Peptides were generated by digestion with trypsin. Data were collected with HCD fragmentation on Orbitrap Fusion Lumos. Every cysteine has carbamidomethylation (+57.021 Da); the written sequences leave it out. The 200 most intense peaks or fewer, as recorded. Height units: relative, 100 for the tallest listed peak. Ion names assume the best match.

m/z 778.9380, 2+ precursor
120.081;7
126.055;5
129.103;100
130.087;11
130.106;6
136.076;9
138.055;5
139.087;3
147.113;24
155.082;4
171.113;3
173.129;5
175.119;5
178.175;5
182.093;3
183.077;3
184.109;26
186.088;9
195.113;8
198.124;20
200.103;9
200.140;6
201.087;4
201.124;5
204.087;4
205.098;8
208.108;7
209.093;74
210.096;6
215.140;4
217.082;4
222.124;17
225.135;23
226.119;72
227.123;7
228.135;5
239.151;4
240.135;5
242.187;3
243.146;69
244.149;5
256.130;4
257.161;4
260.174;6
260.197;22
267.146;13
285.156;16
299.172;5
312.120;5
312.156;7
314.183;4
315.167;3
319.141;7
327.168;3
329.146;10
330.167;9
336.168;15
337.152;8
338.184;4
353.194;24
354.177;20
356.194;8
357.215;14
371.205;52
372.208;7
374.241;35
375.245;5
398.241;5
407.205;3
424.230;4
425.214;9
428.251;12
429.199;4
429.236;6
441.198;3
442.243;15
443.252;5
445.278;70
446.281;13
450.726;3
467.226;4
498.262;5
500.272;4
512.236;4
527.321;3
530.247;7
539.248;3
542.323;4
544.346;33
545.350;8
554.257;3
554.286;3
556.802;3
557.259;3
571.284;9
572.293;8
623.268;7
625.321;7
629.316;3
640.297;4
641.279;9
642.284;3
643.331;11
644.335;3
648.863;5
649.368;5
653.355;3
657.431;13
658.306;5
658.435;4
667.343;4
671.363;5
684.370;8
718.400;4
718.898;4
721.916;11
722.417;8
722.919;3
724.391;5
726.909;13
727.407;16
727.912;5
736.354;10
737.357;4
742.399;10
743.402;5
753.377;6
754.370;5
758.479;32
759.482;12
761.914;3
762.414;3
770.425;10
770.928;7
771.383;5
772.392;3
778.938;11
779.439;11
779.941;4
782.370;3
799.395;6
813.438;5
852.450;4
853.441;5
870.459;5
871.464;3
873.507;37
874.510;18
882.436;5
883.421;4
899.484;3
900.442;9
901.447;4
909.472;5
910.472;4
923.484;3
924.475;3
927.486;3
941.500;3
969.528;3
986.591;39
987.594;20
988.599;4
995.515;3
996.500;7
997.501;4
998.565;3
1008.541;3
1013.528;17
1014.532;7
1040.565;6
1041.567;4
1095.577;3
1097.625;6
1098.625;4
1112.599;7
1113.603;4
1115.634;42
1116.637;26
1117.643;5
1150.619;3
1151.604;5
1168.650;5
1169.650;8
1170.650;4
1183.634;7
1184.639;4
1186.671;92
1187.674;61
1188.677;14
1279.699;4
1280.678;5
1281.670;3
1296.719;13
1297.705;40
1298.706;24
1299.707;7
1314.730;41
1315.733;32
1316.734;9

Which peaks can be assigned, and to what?
y1+ +K 147.113 | y2+ +L 260.197 | y3+ +N 374.241 | y4+ +A 445.278 | y5+ +V 544.346 | y6+ +L 657.431 | y7+ +T 758.479 | y8+ +D 873.507 | y9+ +L 986.591 | y10+ +E 1115.634 | y11+ +A 1186.671 | y12+ +Q 1314.730 | y13++ +K 721.916 | b2+ +NK 243.146 | b3+ +Q 371.205 | b4+ +A 442.243 | b5+ +E 571.284 | b6+ +L 684.370 | b7+ +D 799.395 | b8+ +T 900.442 | b8++ 450.726 | b9+ +L 1013.528 | b10+ +V 1112.599 | b10++ 556.802 | b11+ +A 1183.634 | y1-H2O+ 129.103 | y1-NH3+ 130.087 | y2-H2O+ 242.187 | y3-NH3+ 357.215 | y4-NH3+ 428.251 | y5-NH3+ 527.321 | y10-H2O+ 1097.625 | y11-H2O+ 1168.650 | y11-NH3+ 1169.650 | y12-H2O+ 1296.719 | y12-NH3+ 1297.705 | y12-H2O++ 648.863 | b2-H2O+ 225.135 | b2-NH3+ 226.119 | b3-H2O+ 353.194 | b3-NH3+ 354.177 | b4-H2O+ 424.230 | b4-NH3+ 425.214 | b5-NH3+ 554.257 | b6-NH3+ 667.343 | b7-NH3+ 782.370 | b8-H2O+ 882.436 | b8-NH3+ 883.421 | b9-H2O+ 995.515 | b9-NH3+ 996.500 | b9-H2O++ 498.262 | b10-NH3+ 1095.577 | precursor-NH3++ 770.425 | precursor++ 778.938 | internal VA 171.113 | internal AE-H2O 183.077 | internal AN 186.088 | internal QA 200.103 | internal NL-CO 200.140 | internal AE 201.087 | internal TL 215.140 | internal DT 217.082 | internal NL 228.135 | internal KQ 257.161 | internal VAN 285.156 | internal ANL 299.172 | internal LDT-H2O 312.156 | internal QAE 329.146 | internal LDT 330.167 | internal LVAN 398.241 | internal AELD 429.199 | internal DTLV 429.236 | internal LDTL 443.252 | y1-H2O+ M+1 130.106 | b2-NH3+ M+1 227.123 | b2+ M+1 244.149 | b3+ M+1 372.208 | y3+ M+1 375.245 | y4+ M+1 446.281 | y5+ M+1 545.350 | y12-H2O++ M+1 649.368 | y6+ M+1 658.435 | y13++ M+1 722.417 | y13++ M+2 722.919 | y7+ M+1 759.482 | precursor-NH3++ M+1 770.928 | precursor++ M+1 779.439 | precursor++ M+2 779.941 | y8+ M+1 874.510 | b8+ M+1 901.447 | y9+ M+1 987.594 | y9+ M+2 988.599 | b9-NH3+ M+1 997.501 | b9+ M+1 1014.532 | y10-H2O+ M+1 1098.625 | b10+ M+1 1113.603 | y10+ M+1 1116.637 | y10+ M+2 1117.643 | y11-NH3+ M+1 1170.650 | b11+ M+1 1184.639 | y11+ M+1 1187.674 | y11+ M+2 1188.677 | y12-NH3+ M+1 1298.706 | y12-NH3+ M+2 1299.707 | y12+ M+1 1315.733 | y12+ M+2 1316.734

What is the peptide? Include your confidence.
{"NKQAELDTLVANLK": "secure"}

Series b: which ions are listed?
b2, b3, b4, b5, b6, b7, b8, b9, b10 and b11.

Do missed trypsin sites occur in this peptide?
Total missed: 1 (after K2).

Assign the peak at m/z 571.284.
Peak m/z 571.284 -> b5+: the first 5 residues (NKQAE), charge 1+.

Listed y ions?
y1, y2, y3, y4, y5, y6, y7, y8, y9, y10, y11, y12 and y13.